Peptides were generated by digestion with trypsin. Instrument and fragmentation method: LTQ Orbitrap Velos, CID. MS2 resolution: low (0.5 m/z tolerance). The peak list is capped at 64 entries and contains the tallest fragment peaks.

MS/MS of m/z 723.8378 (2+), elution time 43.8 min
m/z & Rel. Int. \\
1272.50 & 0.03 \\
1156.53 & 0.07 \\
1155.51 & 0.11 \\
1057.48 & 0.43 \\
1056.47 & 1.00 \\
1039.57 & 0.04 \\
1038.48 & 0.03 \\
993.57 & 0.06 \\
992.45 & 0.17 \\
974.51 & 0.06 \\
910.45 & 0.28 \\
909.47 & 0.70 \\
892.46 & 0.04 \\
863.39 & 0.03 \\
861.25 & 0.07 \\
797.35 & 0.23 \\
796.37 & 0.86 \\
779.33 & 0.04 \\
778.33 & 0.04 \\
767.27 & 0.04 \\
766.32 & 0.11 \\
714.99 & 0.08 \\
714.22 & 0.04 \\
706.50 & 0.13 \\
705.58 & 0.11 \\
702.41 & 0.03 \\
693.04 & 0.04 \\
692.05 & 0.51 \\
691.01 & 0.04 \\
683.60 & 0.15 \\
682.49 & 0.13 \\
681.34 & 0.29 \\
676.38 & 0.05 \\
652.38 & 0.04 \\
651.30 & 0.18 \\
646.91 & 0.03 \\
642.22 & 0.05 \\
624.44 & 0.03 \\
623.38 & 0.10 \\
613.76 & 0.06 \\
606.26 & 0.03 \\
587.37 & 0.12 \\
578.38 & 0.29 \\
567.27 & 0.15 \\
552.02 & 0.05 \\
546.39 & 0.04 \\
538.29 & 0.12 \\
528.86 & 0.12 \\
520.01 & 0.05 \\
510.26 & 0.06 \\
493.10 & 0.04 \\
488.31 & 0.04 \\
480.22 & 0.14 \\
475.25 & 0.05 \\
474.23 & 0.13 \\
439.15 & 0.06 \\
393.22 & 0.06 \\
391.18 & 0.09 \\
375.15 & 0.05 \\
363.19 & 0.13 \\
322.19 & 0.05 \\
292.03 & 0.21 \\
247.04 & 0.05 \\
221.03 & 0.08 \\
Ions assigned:
  322.19 y2
  393.22 y3
  480.22 y4
  567.27 y5
  681.34 y6
  796.37 y7
  909.47 y8
  1056.47 y9
  528.86 y9^2+
  1155.51 y10
  578.38 y10^2+
  613.76 y11^2+
  642.22 y12^2+
  221.03 b2
  292.03 b3
  391.18 b4
  538.29 b5
  651.30 b6
  766.32 b7
  1272.50 b12
  375.15 y3-H2O
  778.33 y7-H2O
  779.33 y7-NH3
  892.46 y8-NH3
  1038.48 y9-H2O
  863.39 b8-NH3
  363.19 a4
  510.26 a5
  714.99 precursor-H2O^2+
  652.38 b6 13C
  682.49 y6 13C
  767.27 b7 13C
  797.35 y7 13C
  910.45 y8 13C
  1057.48 y9 13C
  1156.53 y10 13C
Candidates, best first: {"YGAVM(ox)IDNSSAFR": "99%"}
Calculated monoisotopic mass: 1445.6609 Da
Precursor error: +0.1 ppm
Share of listed intensity explained: 74%
Precursor neutral mass: 1445.661 Da
Order taken from the database: none